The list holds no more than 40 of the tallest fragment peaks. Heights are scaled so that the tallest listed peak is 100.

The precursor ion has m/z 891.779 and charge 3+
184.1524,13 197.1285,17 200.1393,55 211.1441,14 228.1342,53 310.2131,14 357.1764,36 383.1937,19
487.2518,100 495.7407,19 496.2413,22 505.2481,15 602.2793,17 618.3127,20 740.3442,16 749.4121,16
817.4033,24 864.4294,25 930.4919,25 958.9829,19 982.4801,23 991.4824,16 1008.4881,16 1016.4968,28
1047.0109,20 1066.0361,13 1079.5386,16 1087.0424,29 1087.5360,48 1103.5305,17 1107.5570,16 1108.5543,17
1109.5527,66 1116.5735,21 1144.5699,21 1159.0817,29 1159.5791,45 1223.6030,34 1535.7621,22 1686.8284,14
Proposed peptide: NLEVSVDVEKEVTDADVEERIER 0.90
Molecular formula: C111H185N31O45
Calculated monoisotopic mass: 2672.3141 Da
Explained intensity: 42%
Backbone bonds with an ion: 8 of 22
Protein match: Trigger factor (tig, Q04M73)
Residues whose order the peaks leave open: N1-L2, V8-D14, A15-D16, V17-R23
Fragment matches: 200.14 [a2], 228.13 [b2], 357.18 [b3], 740.34 [b7-NH3], 930.49 [y7], 958.98 [y16++], 1016.50 [y17++], 1066.04 [y18++], 1109.55 [y19++], 1116.57 [y9], 1159.08 [y20++], 1159.58 [y20++ M+1], 1223.60 [y21++]

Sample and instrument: Derived from Streptococcus pneumoniae D39. Sample conditions: strain: D39; material: cell lysate; medium: C+Y medium; time: exponential phase (OD600 0.2); extract: GFP-Trap pull-down. Proteolysis: trypsin. The instrument in this experiment was Orbitrap Exploris 480.